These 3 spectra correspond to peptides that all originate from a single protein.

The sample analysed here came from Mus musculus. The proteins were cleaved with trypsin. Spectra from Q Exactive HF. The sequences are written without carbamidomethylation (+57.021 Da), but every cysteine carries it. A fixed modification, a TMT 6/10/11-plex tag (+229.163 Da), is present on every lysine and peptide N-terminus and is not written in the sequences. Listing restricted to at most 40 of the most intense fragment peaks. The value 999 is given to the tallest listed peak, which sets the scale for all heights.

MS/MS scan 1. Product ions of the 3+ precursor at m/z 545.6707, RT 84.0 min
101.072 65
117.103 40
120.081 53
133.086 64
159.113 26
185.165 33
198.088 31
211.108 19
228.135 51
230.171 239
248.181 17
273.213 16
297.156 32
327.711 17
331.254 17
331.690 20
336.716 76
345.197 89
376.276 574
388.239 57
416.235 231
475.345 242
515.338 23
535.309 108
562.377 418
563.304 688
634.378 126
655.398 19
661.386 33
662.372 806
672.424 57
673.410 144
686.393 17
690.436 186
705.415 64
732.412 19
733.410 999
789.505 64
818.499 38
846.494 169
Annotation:
b5: 733.41
b4: 662.37
b3: 563.30
y1: 376.28
y3: 562.38
y2: 475.35
intact tag: 230.17
b2: 416.24
y4: 690.44
b6: 846.49
y4-NH3: 673.41
a4: 634.38
a3: 535.31
b1: 345.20
y4-H2O^2: 336.72
immonium Q: 101.07
y5: 789.51
a5: 705.42
y4-H2O: 672.42
a2: 388.24
immonium F: 120.08
int. VQ: 228.14
a6: 818.50
Likeliest peptide: DAFVAIVQSVK
Posterior probability: 99%

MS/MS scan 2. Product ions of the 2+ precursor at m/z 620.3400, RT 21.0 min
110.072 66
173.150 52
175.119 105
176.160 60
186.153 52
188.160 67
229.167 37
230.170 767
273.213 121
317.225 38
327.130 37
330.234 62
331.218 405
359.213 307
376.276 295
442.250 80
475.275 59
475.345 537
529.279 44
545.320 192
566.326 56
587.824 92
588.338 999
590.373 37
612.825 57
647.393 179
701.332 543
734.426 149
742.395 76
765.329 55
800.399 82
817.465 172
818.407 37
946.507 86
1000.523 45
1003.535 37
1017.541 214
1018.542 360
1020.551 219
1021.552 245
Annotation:
parent-CH4SO^2: 588.34
intact tag: 230.17
b5-CH4SO: 701.33
y2: 475.35
a1: 331.22
b1: 359.21
y1: 376.28
y4: 647.39
y6-CH4SO: 817.47
y5: 734.43
b6-CH4SO: 800.40
b2-CH4SO: 442.25
b5: 765.33
b3-CH4SO: 529.28
y3: 590.37
Likeliest peptide: EM[Oxidation]SGDVK
Posterior probability: 99%

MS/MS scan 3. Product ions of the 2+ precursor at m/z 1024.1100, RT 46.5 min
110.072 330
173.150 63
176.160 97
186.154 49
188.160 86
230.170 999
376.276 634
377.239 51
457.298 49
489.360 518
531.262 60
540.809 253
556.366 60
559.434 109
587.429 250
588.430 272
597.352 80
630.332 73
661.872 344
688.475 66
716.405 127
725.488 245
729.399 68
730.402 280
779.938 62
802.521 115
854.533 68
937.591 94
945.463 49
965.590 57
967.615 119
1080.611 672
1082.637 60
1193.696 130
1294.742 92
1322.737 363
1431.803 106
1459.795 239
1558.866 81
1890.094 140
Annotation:
intact tag: 230.17
b5: 1080.61
y1: 376.28
y2: 489.36
b7: 1322.74
b7^2: 661.87
immonium H: 110.07
b8^2: 730.40
y3: 588.43
b5^2: 540.81
b1: 587.43
y4: 725.49
b8: 1459.80
b6: 1193.70
y6: 967.62
b3: 802.52
a1: 559.43
a8: 1431.80
a4: 937.59
a7: 1294.74
b9: 1558.87
b6^2: 597.35
y5: 854.53
b2: 688.48
b9^2: 779.94
y7: 1082.64
b4: 965.59
Likeliest peptide: KTNYDIEHVIK
Posterior probability: 90%

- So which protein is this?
  Annexin A6 (Anxa6, P14824).

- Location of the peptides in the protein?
  KTNYDIEHVIK (569-579), EMSGDVK (581-587), DAFVAIVQSVK (588-598).

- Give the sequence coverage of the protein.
  29 of the 673 residues, or 4%.